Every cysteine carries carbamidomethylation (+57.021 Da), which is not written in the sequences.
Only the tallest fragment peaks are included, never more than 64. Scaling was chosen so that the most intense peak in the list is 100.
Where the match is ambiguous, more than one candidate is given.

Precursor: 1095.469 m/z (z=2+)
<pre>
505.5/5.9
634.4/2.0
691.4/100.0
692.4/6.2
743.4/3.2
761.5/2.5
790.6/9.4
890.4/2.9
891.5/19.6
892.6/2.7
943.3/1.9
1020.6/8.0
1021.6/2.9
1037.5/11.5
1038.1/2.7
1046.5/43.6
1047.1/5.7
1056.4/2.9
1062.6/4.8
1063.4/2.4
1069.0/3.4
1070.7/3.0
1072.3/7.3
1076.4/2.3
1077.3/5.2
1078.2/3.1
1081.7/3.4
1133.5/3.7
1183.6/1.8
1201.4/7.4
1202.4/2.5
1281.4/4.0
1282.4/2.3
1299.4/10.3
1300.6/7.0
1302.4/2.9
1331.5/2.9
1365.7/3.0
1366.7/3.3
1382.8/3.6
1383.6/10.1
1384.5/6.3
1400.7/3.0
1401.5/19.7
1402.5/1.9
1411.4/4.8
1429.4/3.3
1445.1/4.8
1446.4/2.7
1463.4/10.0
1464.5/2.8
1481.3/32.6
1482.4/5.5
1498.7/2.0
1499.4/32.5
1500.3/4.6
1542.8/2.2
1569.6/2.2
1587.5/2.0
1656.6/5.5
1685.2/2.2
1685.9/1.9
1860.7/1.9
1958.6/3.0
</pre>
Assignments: 505.5 = y4 | 634.4 = y5 +E | 691.4 = y6 +G | 790.6 = y7 +V | 891.5 = y8 +T | 1020.6 = y9 +E | 1133.5 = y10 +L | 1542.8 = y13 +IES[+79.9663] | 1656.6 = y14 +N | 761.5 = b7 | 890.4 = b8 +E | 1299.4 = b11 +S[+79.9663]LE | 1400.7 = b12 +T | 1499.4 = b13 +V | 1685.9 = b15 +GE | 1958.6 = b17 +CL | 1331.5 = y12-H3PO4 | 743.4 = b7-H2O | 1072.3 = b10-H3PO4 | 1201.4 = b11-H3PO4 | 1281.4 = b11-H2O | 1302.4 = b12-H3PO4 | 1383.6 = b12-NH3 | 1401.5 = b13-H3PO4 | 1860.7 = b17-H3PO4 | 1046.5 = prec-H3PO4++ | 692.4 = y6 isotope | 892.6 = y8 isotope | 1021.6 = y9 isotope | 1384.5 = b12-NH3 isotope | 1402.5 = b13-H3PO4 isotope | 1500.3 = b13 isotope
Match: SSETENIES[+79.9663]LETVGECLGR
Confidence in the match: 99%
Competing matches: none
Calculated mass: 2188.9195 Da
Bond coverage: 12 of 18
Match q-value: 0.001

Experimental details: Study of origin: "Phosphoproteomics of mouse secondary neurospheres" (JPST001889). This sample is of Mus musculus origin. Sample details: material: secondary neurospheres (neural stem cells). Proteins were subjected to digestion with trypsin. The peptides were measured on LTQ Orbitrap. Low-resolution MS/MS; allow 0.5 m/z on fragment masses.